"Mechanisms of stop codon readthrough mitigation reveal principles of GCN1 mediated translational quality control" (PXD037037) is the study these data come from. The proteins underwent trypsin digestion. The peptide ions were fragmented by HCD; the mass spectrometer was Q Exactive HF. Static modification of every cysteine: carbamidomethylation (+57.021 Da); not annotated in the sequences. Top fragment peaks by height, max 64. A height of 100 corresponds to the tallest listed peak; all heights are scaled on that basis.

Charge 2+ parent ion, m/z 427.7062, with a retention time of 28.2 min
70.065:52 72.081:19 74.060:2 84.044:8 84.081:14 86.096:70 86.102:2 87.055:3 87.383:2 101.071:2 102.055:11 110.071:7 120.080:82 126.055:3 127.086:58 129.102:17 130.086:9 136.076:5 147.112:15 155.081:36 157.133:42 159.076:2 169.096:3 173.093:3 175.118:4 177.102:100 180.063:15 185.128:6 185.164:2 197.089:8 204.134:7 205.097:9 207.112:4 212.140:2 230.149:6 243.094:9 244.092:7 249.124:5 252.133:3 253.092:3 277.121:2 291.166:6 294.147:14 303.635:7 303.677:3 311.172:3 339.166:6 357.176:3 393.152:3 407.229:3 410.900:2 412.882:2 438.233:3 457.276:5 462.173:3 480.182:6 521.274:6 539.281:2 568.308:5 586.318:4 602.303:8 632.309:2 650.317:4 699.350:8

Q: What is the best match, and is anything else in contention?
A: GFENIM[Oxidation]K
Conf.: 99%

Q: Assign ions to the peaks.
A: 147.11: y_1 | 294.15: y_2 | 407.23: y_3 | 521.27: y_4 | 650.32: y_5 | 205.10: b_2 | 129.10: y_1-H2O | 130.09: y_1-NH3 | 230.15: y_2-CH4SO | 277.12: y_2-NH3 | 457.28: y_4-CH4SO | 586.32: y_5-CH4SO | 632.31: y_5-H2O | 177.10: a_2 | 244.09: internal EN | 339.17: internal ENI-H2O | 357.18: internal ENI | 84.04: immonium E-H2O | 84.08: immonium K-NH3 | 86.10: immonium L/I | 87.06: immonium N | 102.06: immonium E | 120.08: immonium F